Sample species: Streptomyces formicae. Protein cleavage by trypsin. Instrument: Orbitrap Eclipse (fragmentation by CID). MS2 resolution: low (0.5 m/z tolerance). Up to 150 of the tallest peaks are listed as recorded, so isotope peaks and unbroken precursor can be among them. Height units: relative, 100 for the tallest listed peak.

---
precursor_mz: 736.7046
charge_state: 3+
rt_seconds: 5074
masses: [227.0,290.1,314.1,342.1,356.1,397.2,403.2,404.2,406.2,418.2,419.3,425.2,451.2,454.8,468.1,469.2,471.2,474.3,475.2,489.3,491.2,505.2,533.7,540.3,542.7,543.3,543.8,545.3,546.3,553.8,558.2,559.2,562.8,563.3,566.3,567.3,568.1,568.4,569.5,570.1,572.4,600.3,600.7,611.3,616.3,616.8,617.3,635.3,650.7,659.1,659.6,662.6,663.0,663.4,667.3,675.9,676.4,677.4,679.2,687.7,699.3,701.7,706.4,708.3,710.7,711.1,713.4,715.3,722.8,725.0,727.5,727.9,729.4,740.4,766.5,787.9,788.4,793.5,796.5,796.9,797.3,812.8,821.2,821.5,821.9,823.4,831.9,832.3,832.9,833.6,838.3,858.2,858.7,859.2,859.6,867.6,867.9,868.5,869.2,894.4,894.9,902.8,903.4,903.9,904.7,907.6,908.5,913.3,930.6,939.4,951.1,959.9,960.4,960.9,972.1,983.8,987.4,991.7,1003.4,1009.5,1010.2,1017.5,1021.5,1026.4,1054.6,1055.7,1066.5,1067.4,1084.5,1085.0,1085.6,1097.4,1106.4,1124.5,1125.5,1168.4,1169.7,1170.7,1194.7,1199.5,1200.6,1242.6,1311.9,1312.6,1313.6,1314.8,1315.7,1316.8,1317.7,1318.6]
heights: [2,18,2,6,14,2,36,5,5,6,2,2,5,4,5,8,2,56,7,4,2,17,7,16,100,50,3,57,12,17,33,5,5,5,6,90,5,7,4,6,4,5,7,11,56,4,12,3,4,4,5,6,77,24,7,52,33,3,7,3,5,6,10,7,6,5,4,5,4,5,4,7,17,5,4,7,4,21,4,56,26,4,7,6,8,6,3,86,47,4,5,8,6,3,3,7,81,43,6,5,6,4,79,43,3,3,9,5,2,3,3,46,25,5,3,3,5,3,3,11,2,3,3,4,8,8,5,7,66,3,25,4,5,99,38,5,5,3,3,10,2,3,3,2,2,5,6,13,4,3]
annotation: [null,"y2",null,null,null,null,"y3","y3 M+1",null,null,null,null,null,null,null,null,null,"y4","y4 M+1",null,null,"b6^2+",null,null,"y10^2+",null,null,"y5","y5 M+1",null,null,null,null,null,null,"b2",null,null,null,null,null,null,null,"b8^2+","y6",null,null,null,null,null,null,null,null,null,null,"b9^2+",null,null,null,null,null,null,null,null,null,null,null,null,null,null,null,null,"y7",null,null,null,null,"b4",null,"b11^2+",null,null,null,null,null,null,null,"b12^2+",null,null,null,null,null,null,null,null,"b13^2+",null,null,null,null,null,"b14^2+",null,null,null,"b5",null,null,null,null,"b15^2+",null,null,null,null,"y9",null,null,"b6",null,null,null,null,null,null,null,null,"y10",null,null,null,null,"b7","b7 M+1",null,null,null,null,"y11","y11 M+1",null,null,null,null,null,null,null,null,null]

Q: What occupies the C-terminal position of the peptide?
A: The residue is arginine (R).

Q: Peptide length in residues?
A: Residues: 17.

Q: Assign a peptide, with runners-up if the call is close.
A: [TMTpro]-YVPEDTDPEELAAALDR
How sure: 99%
Not ruled out: none found

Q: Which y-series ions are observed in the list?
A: y2, y3, y4, y5, y6, y7, y9, y10 and y11.

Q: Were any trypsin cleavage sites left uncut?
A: Missed cleavages: none.